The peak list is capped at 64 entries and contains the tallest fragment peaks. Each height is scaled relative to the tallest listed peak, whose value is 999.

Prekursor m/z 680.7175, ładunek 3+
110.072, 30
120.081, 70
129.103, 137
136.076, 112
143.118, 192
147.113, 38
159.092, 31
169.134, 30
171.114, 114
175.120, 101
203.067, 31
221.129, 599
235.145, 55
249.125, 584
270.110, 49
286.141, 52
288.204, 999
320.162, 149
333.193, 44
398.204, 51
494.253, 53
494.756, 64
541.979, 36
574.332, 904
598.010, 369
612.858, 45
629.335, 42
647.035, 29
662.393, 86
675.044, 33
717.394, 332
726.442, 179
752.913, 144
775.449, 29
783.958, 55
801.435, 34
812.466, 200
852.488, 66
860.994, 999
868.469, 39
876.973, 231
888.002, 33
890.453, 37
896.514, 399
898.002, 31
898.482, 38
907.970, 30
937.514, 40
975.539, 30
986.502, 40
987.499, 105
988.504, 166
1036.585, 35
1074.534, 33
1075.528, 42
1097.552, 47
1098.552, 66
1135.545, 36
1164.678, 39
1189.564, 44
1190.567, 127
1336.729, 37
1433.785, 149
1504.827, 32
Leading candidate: TFAPGDKVNVLLRPEDLR [99%]
Mods: none | Elemental formula: C91H150N26O27 | Calculated monoisotopic mass: 2039.1164 Da | Matched intensity: 69% | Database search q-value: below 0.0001 | Taxon: Nitratidesulfovibrio vulgaris | Order taken from the database: N9-R13, P14-D16
Peak identities: Imm-F 120.081 | y(1) 175.120 | a(2) 221.129 | b(2) 249.125 | internal PGD 270.110 | y(2) 288.204 | b(3) 320.162 | internal PGDK 398.204 | y(15)^3 574.332 | y(16)^3 598.010 | y(10)^2 612.858 | y(5) 629.335 | y(17)^3 647.035 | y(11)^2 662.393 | p-NH3^3 675.044 | y(12)^2 726.442 | y(13)-NH3^2 775.449 | y(13)^2 783.958 | y(14)^2 812.466 | y(15)^2 860.994 | b(16)^2 876.973 | y(16)-NH3^2 888.002 | y(16)^2 896.514

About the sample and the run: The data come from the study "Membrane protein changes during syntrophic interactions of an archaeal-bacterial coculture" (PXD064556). Species listed for the study: Nitratidesulfovibrio vulgaris str. Hildenborough and Methanococcus maripaludis S2. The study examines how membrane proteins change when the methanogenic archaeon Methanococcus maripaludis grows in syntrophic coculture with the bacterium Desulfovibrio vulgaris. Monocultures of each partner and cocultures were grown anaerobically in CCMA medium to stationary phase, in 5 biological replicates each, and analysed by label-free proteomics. Recorded for this sample: material: whole cells; medium: CCMA medium, anaerobic, 37 °C; time: stationary phase. Enzymatic digestion was performed using trypsin. The measurements used Orbitrap Exploris 480 as the mass spectrometer and HCD for fragmentation.